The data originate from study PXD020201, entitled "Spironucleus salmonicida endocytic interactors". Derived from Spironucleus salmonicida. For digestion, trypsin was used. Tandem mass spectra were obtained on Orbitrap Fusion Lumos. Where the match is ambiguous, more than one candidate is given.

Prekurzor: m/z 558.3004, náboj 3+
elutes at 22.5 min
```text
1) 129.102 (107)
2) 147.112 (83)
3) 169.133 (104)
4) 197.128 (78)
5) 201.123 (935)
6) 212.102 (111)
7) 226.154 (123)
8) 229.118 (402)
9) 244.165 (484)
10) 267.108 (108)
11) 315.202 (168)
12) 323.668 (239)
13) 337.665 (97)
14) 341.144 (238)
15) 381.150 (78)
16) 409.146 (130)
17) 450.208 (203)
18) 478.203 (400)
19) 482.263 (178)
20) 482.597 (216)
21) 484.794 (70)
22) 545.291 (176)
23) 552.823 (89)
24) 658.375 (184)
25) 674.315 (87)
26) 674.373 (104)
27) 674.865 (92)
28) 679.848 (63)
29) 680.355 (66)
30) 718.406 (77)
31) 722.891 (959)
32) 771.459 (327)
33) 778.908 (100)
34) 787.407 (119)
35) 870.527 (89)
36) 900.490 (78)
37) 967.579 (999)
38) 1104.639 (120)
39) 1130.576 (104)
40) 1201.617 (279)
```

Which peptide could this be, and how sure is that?
VEPNEHPVLLTEAPK
How sure: 0.99
Lower-ranked matches: none

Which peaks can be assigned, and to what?
y1-H2O (129.10) | y1 (147.11) | internal PV-CO (169.13) | internal PV (197.13) | a2 (201.12) | internal PN (212.10) | y2-H2O (226.15) | b2 (229.12) | y2 (244.17) | internal EH (267.11) | y3 (315.20) | internal EPN (341.14) | internal NEH (381.15) | internal PNEH (478.20) | y13+++ (482.26) | y13+++ isotope (482.60) | y5 (545.29) | y10++ (552.82) | y6 (658.38) | b12++ (679.85) | b12++ isotope (680.36) | y13++ (722.89) | y7 (771.46) | y14++ (787.41) | y8 (870.53) | y9 (967.58) | y10 (1104.64)